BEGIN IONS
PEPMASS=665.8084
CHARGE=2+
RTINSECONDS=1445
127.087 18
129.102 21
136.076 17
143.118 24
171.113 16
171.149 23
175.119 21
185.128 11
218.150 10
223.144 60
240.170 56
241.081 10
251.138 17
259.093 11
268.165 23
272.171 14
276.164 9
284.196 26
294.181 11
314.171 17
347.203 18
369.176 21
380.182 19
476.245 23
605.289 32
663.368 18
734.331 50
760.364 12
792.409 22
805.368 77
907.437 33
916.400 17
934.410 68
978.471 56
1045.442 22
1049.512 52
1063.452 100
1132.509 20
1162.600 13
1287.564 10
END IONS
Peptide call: [+26.0157]-QLEEAEEEATR
ID confidence: possible, 55%
Runners-up: another sequence or form (possible, 45%)
Measured neutral mass: 1329.602 Da
Peak labels: 175.119 (y(1)+); 276.164 (y(2)+); 347.203 (y(3)+); 476.245 (y(4)+); 605.289 (y(5)+); 734.331 (y(6)+); 805.368 (y(7)+); 934.410 (y(8)+); 1063.452 (y(9)+); 268.165 (b(2)+); 916.400 (y(8)-H2O+); 1045.442 (y(9)-H2O+); 251.138 (b(2)-NH3+); 380.182 (b(3)-NH3+); 127.087 (a(1)+); 240.170 (a(2)+); 241.081 (internal EE-H2O); 259.093 (internal EE)

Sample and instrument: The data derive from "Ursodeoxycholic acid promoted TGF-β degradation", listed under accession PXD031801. The sample under study is from Mus musculus. Peptides were produced with trypsin as the protease. Note that the data were acquired on Orbitrap Fusion Lumos with HCD fragmentation.